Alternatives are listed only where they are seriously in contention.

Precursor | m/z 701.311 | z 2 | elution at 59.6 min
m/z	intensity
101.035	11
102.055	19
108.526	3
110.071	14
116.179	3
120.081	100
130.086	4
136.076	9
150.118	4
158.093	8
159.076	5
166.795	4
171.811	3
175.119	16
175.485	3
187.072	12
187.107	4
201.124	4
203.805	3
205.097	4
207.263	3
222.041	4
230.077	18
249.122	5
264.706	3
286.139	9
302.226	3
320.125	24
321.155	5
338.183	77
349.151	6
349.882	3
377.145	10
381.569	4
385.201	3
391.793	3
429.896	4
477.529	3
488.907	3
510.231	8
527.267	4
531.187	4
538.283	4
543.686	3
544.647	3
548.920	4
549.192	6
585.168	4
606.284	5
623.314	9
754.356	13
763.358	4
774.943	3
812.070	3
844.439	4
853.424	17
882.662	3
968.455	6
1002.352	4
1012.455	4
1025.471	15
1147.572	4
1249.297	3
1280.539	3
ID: [+43.0058]-GEFGDVMLGDYR (confident, 99%)
Modified residues: carbamylation on the N-terminus
Chemical formula: C60H88N16O21S
Cleavages seen: 10 of 11
Protein match: Tyrosine-protein kinase CSK (CSK, P41240)
Position in protein: 204-215
Species: Homo sapiens
Neutral mass: 1400.607 Da
Marked peaks:
ion	m/z
y1	175.119
y2	338.183
y4	510.231
y5	623.314
y6	754.356
y7	853.424
y8	968.455
y9	1025.471
b1	101.035
b2	230.077
b3	377.145
b5	549.192
y1-NH3	158.093
y2-NH3	321.155
y5-NH3	606.284
b5-H2O	531.187
a3	349.151
int FG	205.097
int LGD	286.139
int FGD	320.125
imm E	102.055
imm F	120.081
imm Y	136.076

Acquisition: The sample was prepared from Homo sapiens. The sample: clinical group: histologically normal; time: adult; material: monocytes; extract: basic reversed-phase peptide fractionation; method: basic reversed-phase fractionation, LTQ Orbitrap Velos; fraction: 14. Proteolytic enzyme: trypsin. Fragmentation type: HCD.